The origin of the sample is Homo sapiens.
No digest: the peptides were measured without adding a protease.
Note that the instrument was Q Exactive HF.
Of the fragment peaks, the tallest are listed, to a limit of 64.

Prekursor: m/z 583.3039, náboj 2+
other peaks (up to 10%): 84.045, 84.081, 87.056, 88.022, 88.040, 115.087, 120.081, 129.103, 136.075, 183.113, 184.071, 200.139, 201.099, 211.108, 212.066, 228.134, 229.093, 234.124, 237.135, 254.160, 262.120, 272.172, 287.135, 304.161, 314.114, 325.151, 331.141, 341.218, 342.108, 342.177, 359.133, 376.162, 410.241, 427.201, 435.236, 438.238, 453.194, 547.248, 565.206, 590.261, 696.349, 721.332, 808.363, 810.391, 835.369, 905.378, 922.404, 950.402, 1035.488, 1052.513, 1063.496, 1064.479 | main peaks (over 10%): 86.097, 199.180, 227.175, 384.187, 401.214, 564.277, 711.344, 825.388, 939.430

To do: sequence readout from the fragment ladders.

The neutral mass is 1164.593 Da for the 2+ precursor at m/z 583.3039.

Take water plus a proton (19.018) as the start and read the y series from the C-terminus:
y2 304.161: +285.143 = perhaps E + R, or V + W (order unknown)
y3 401.214: +97.053 = P
y4 564.277: +163.063 = Y
y5 711.344: +147.067 = F
y6 825.388: +114.044 = N
y7 939.430: +114.042 = N
y8 1052.513: +113.083 = L/I
Delta (MH+ - last y): 113.09 = L/I

b series | from N-terminus | start H+ (1.007):
b2 227.175: +226.168 = a mass that would fit L/I + L/I
b3 341.218: +114.043 = N

Together the steps give LLNNFYP[285.143], with each open stretch written as its mass. I and L are not distinguished.

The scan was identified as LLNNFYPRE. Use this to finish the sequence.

285.143 Da is RE, whose residues add up to 285.144.
The whole peptide comes to 1164.593 Da, against 1164.593 measured.

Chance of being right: 99%
Peak labels: 84.045 = immonium E-H2O, 86.097 = immonium L/I, 87.056 = immonium N, 120.081 = immonium F, 136.075 = immonium Y, 199.180 = a2, 200.139 = int(LN-CO), 201.099 = int(NN-CO), 227.175 = b2, 228.134 = int(LN), 229.093 = int(NN), 234.124 = int(NF-CO), 254.160 = int(PR), 262.120 = int(NF), 287.135 = y2-NH3, 304.161 = y2, 341.218 = b3, 342.177 = int(LNN), 376.162 = int(NNF), 384.187 = y3-NH3, 401.214 = y3, 438.238 = b4-NH3, 547.248 = y4-NH3, 564.277 = y4, 711.344 = y5, 808.363 = y6-NH3, 825.388 = y6, 922.404 = y7-NH3, 939.430 = y7, 1035.488 = y8-NH3, 1052.513 = y8